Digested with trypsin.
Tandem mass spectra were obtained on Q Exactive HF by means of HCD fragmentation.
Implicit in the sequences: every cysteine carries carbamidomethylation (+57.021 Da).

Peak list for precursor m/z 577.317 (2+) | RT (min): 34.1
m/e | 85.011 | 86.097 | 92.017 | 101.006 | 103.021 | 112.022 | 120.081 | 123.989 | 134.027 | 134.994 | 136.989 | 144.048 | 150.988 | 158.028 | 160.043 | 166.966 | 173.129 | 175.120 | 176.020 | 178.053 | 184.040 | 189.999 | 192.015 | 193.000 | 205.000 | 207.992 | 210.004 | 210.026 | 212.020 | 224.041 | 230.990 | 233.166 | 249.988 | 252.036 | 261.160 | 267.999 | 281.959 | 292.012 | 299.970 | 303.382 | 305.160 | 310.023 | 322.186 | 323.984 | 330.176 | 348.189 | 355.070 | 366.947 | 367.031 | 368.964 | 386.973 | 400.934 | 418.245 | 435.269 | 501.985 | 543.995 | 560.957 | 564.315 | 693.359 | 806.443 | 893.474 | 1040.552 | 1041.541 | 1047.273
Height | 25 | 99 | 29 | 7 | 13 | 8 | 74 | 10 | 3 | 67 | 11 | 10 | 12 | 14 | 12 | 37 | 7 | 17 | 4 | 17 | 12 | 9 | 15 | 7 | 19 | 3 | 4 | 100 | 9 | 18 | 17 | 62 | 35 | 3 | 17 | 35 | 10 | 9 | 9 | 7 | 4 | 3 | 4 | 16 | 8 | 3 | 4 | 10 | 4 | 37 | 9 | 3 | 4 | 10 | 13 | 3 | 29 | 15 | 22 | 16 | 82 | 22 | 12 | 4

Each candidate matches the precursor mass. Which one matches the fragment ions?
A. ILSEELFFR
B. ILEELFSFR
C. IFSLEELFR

C, sequence IFSLEELFR. Matches among the b and y ions: 3 for A, 3 for B and 10 for C.

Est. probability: 99%
Peak annotations:
- imm L/I, 86.10
- y7, 893.47
- imm F, 120.08
- a2, 233.17
- y5, 693.36
- y8, 1040.55
- y1, 175.12
- b2, 261.16
- y6, 806.44
- y4, 564.32
- y3, 435.27
- b3-H2O, 330.18
- y2, 322.19
- y2-NH3, 305.16
- y3-NH3, 418.25
- b3, 348.19